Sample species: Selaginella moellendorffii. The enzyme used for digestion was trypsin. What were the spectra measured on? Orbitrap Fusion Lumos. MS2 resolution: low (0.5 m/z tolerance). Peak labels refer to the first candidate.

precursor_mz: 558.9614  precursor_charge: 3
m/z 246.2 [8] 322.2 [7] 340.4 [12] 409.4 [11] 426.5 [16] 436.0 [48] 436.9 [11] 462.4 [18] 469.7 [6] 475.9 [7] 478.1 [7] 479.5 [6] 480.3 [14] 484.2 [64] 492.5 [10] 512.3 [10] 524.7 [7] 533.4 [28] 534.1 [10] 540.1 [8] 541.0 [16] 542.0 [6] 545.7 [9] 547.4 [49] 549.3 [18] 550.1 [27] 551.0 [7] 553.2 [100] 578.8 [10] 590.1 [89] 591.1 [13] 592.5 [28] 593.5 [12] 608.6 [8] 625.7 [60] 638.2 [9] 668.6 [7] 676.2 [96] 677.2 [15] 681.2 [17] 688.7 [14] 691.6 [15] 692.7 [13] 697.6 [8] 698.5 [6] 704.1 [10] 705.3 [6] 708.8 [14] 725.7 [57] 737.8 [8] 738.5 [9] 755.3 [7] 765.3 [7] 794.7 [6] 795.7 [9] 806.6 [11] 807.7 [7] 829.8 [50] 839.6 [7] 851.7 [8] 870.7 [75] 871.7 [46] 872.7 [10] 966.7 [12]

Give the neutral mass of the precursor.
Subtract 1.00728 from the m/z and multiply the result by 3: 1673.862 Da.

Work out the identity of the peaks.
608.6 = y(5); 340.4 = y(6) 2+ +A; 426.5 = y(8) 2+ +GD; 533.4 = y(10) 2+ +VD; 590.1 = y(11) 2+ +L; 625.7 = y(12) 2+ +A; 676.2 = y(13) 2+ +T; 725.7 = y(14) 2+ +V; 480.3 = b(5)-NH3; 484.2 = y(9) 2+ or y(14) 3+; 553.2 = p-H2O 3+

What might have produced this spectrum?
1) QPVTALVDGDADAFKK (99%)